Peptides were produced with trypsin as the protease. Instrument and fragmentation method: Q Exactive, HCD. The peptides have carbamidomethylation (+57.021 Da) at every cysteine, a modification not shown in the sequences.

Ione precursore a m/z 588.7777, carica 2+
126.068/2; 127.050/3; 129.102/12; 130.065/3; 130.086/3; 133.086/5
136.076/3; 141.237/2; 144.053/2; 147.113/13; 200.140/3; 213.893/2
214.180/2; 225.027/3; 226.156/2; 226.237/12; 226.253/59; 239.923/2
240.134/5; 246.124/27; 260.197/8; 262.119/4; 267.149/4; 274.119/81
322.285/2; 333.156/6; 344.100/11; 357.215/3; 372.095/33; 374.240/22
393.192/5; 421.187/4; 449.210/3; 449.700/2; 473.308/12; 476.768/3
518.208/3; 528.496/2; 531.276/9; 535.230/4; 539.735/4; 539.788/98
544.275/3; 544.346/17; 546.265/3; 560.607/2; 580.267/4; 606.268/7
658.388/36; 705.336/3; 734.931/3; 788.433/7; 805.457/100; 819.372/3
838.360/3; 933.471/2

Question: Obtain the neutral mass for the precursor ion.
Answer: 1175.541 Da [(m/z − 1.00728) × 2].

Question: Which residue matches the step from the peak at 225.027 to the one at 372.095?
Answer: Observed difference: 147.068. Matching residue: phenylalanine (F). Residue mass: 147.068.

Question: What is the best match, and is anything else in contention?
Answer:
- S[Phospho]GFFNAVNLK - 0.99

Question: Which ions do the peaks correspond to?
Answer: y_7 (805.457), prec-H3PO4^2 (539.788), b_3-H3PO4 (274.119), y_6 (658.388), b_3 (372.095), y_3 (374.240), y_5 (544.346), y_1 (147.113), y_1-H2O (129.102), y_4 (473.308), a_3 (344.100), y_2 (260.197), y_7-NH3 (788.433), b_6-H3PO4 (606.268), int(FNA) (333.156), b_5-H3PO4 (535.230), int(FN) (262.119), b_4-H3PO4 (421.187), prec-NH3^2 (580.267), y_1-NH3 (130.086), b_8-H3PO4 (819.372), b_7-H3PO4 (705.336), b_2 (225.027), b_2-H3PO4 (127.050), y_8^2 (476.768), y_3-NH3 (357.215)

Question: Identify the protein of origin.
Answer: Probable cyclic nucleotide-gated ion channel 10 (CNGC10, Q9LNJ0), residues 528 to 537.

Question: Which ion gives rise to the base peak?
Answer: That peak, m/z 805.457, is y_7: the last 7 residues (FNAVNLK), charge 1+.

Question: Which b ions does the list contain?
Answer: b2 and b3.